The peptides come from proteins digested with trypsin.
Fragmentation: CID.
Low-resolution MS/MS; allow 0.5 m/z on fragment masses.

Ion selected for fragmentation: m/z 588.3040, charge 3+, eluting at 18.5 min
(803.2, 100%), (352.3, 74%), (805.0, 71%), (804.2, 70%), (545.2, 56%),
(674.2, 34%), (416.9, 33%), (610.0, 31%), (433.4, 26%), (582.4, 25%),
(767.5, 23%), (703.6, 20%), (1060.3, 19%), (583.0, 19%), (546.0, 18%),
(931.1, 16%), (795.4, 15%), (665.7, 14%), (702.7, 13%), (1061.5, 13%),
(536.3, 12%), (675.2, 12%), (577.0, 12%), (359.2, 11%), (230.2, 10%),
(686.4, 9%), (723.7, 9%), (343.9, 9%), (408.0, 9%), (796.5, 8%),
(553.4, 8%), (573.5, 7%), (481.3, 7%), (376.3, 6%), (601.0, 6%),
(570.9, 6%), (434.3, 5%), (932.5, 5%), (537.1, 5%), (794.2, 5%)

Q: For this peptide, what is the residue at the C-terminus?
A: Lysine, written K.

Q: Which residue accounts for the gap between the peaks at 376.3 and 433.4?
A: The step is 57.1; glycine (G) has residue mass 57.0 and matches it.

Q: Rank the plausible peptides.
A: (tmt)-EGEEQEENRGK(tmt)
Match confidence: very strong, 99%
Not ruled out: n/a

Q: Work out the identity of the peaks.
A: 376.3 is y1, 433.4 is y2, 703.6 is y4, 352.3 is y4²⁺, 416.9 is y5²⁺, 481.3 is y6²⁺, 610.0 is y8²⁺, 702.7 is y10²⁺, 931.1 is b6, 1060.3 is b7, 686.4 is y4-NH3, 536.3 is y7-H2O²⁺, 601.0 is y8-H2O²⁺, 359.2 is b1 or y1-NH3, 545.2 is b3 or y7²⁺, 674.2 is b4 or y9²⁺, 582.4 is precursor-H2O³⁺, 434.3 is y2 isotope, 1061.5 is b7 isotope

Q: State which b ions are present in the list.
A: b6 and b7.

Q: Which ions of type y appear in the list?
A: y1, y2, y4, y5, y6, y8 and y10.

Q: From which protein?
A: DNA (cytosine-5)-methyltransferase 3A (Dnmt3a, O88508), residues 22 to 32.

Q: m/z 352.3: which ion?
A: Peak at m/z 352.3, assigned y4²⁺: the last 4 residues (NRGK), charge 2+.